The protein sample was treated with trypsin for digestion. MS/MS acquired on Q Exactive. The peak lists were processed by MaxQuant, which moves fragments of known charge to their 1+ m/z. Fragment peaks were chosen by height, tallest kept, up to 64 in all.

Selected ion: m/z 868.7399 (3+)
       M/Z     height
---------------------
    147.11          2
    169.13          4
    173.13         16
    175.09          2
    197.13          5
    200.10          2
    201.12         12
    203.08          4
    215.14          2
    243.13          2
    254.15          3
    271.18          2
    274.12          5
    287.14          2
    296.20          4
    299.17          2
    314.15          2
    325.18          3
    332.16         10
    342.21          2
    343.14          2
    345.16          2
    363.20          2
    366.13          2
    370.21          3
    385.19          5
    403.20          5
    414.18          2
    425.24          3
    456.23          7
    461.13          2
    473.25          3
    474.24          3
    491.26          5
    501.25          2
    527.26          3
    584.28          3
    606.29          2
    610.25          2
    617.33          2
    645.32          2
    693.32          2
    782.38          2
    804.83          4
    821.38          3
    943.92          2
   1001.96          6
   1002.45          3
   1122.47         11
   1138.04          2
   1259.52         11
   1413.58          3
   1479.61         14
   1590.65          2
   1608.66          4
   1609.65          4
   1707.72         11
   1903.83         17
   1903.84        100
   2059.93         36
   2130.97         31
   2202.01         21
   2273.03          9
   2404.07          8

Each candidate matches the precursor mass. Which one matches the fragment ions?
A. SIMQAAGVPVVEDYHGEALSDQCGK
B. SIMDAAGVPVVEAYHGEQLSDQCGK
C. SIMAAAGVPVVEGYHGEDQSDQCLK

Candidate C.

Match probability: 99%
Ion assignments:
ion	m/z
y17	1903.84
y19	2059.93
y20	2130.97
y21	2202.01
a2	173.13
y13	1479.61
b2	201.12
y15	1707.72
y10	1122.47
y11	1259.52
b3	332.16
y22	2273.03
y23	2404.07
b5-H2O	456.23
y18²⁺	1001.96
internal MAA	274.12
b4	403.20
internal VP	197.13
b4-H2O	385.19
y4	491.26
y14	1608.66
internal MA	203.08
internal VPV	296.20
internal VP-CO	169.13
y14²⁺	804.83
b5	474.24
internal AGVP	325.18
y7	821.38
internal PVVE	425.24
b7-H2O	584.28
y4-H2O	473.25
b6-H2O	527.26
internal GVP	254.15
y14-H2O	1590.65
internal AAG	200.10
internal QCL	345.16
y3	363.20
y1	147.11
internal PVVEGY	645.32
internal AAGV	299.17
b3-H2O	314.15
y6	693.32
y5	606.29
internal MA-CO	175.09